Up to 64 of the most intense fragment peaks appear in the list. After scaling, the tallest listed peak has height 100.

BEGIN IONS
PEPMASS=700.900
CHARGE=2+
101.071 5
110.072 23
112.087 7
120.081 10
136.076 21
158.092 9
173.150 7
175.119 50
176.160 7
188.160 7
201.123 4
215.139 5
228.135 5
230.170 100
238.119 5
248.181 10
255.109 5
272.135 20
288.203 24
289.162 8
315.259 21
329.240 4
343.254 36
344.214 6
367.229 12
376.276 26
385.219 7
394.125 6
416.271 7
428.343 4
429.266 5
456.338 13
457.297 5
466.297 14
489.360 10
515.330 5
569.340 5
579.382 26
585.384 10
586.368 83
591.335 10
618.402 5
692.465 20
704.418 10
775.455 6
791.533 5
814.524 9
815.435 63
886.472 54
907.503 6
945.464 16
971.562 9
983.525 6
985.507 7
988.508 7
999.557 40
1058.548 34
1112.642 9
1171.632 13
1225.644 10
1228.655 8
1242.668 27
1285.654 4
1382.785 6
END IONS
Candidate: (tmt)-LLEDDALINR, almost certain
Modifications: a TMT 6/10/11-plex tag on the N-terminus
Formula: C58[13C]4H106N15[15N]O20
Intensity explained: 60%
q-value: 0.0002
Order not fixed by the main ion series: none
Peak identities: y1 = 175.119, y2 = 289.162, y4 = 515.330, y5 = 586.368, y8 = 945.464, y9 = 1058.548, b1 = 343.254, b2 = 456.338, b3 = 585.384, b5 = 815.435, b6 = 886.472, b7 = 999.557, b8 = 1112.642, y1-NH3 = 158.092, y2-NH3 = 272.135, y3-NH3 = 385.219, y5-NH3 = 569.340, a1 = 315.259, a2 = 428.343, a7 = 971.562, int IN = 228.135, immonium R-NH3 = 112.087, cleaved tag = 230.170

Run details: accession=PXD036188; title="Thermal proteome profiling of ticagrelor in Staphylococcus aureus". In terms of species, the sample is from Staphylococcus aureus. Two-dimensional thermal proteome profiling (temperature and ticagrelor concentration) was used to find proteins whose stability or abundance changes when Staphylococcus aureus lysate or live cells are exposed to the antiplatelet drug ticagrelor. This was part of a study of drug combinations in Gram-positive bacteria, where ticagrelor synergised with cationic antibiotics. Cells or lysate treated with ticagrelor doses, heated across a temperature range; soluble protein collected, processed by modified SP3, trypsin-digested, TMT-labelled, analysed by shotgun LC-MS/MS on a Q Exactive Orbitrap. Experimental condition: tmt mix: ticagrelor doses and temperatures (2D thermal proteome profiling). Protease used: trypsin. The data come from Q Exactive.